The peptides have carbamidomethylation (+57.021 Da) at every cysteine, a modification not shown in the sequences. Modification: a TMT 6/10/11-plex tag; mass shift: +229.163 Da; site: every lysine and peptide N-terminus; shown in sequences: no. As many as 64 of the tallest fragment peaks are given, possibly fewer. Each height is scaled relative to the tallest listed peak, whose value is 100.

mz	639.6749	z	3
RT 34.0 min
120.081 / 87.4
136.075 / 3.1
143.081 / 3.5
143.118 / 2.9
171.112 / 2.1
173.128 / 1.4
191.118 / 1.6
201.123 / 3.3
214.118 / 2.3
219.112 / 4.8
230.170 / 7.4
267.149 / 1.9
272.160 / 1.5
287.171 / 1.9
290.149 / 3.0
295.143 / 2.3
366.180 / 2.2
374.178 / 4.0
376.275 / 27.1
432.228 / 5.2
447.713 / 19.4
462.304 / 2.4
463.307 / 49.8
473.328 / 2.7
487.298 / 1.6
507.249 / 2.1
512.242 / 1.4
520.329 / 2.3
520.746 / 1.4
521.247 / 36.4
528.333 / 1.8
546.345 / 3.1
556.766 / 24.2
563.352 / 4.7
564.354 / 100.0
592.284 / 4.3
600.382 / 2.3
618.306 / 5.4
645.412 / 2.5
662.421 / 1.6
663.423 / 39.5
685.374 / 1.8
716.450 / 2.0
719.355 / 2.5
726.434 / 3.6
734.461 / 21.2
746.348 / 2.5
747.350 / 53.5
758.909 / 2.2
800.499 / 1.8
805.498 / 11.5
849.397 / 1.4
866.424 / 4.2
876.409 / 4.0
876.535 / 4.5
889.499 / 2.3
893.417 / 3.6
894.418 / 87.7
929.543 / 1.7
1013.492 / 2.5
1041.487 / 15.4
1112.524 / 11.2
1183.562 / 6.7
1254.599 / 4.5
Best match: SDWEFFAAAVTSK
How sure: 99%
Modified residues: only the fixed ones
Molecular formula: C84[13C]8H135N17[15N]2O25
Intensity explained: 81%
Backbone bonds with an ion: 11 of 12
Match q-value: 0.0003
Protein match: Glutaminase-like protein (CTHT_0062180, G0SE26)
Residues whose order the peaks leave open: S1-D2
Annotation: y1 = 376.275, y2 = 463.307, y3 = 564.354, y4 = 663.423, y5 = 734.461, y6 = 805.498, y7 = 876.535, b2 = 432.228, b3 = 618.306, b4 = 747.350, b5 = 894.418, b6 = 1041.487, b7 = 1112.524, b8 = 1183.562, b9 = 1254.599, y3-H2O = 546.345, y4-H2O = 645.412, y5-H2O = 716.450, b5-H2O = 876.409, a4 = 719.355, a5 = 866.424, a6 = 1013.492, internal AA = 143.081, internal AV-CO = 143.118, internal AV = 171.112, internal VT-CO = 173.128, internal FA-CO = 191.118, internal VT = 201.123, internal AAA = 214.118, internal FA = 219.112, internal FF-CO = 267.149, internal AVT = 272.160, internal FAA = 290.149, internal FF = 295.143, internal FFA = 366.180, imm. F = 120.081, whole tag = 230.170
Probably mixed in: LGPASAYVESLIAIQR, 3+, precursor 639.70. Ions: y4 = 487.298, y5 = 600.382, b6 = 726.434, y7 = 800.499, b7 = 889.499, y8 = 929.543

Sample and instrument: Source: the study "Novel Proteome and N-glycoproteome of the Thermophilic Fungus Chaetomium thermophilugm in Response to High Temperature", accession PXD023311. The sample under study is from Thermochaetoides thermophila. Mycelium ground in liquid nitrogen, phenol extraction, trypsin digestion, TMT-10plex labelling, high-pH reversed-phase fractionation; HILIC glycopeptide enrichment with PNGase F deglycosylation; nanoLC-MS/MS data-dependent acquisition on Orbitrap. Sample details: strain: CGMCC 3.17990; material: mycelium; medium: CCM medium; time: 3 days growth; temperature: 30, 50 and 55 °C mixed in one TMT set; fraction: 11. Digested with trypsin. Instrument and fragmentation method: Q Exactive Plus, HCD.